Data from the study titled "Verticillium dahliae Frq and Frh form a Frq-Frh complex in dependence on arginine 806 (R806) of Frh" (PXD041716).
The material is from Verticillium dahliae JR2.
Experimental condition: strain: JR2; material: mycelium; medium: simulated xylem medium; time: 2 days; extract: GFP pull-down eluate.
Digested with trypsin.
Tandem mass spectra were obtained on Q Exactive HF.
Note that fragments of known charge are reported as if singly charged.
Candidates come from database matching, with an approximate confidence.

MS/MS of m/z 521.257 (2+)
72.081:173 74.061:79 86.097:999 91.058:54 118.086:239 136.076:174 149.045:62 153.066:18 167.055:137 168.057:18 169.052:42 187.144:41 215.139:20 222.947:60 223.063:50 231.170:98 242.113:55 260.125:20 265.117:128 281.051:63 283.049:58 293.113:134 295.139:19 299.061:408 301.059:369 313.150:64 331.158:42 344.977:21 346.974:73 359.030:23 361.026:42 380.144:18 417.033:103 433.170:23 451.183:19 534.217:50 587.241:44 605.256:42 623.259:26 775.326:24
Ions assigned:
- 118.086: y1
- 231.170: y2
- 293.113: b2
- 380.144: b3
- 451.183: b4
- 623.259: b6
- 433.170: b4-18
- 534.217: b5-18
- 605.256: b6-18
- 265.117: a2
- 187.144: TI-28 internal
- 215.139: TI internal
- 242.113: SAT-18 internal
- 260.125: SAT internal
- 331.158: SATA internal
- 72.081: imm. V
- 74.061: imm. T
- 86.097: imm. L/I
- 136.076: imm. Y
Top candidate: YESATASTIV (0.99)
PTMs: none
Theoretical neutral mass: 1040.5026 Da
Matched intensity: 58%
Source protein: Small ribosomal subunit protein uS15 N-terminal domain-containing protein (BJF96_g7501, A0A2J8EFI2)
Species: Verticillium dahliae
Neutral mass: 1040.499 Da
Peptide ends: one end was not made by the enzyme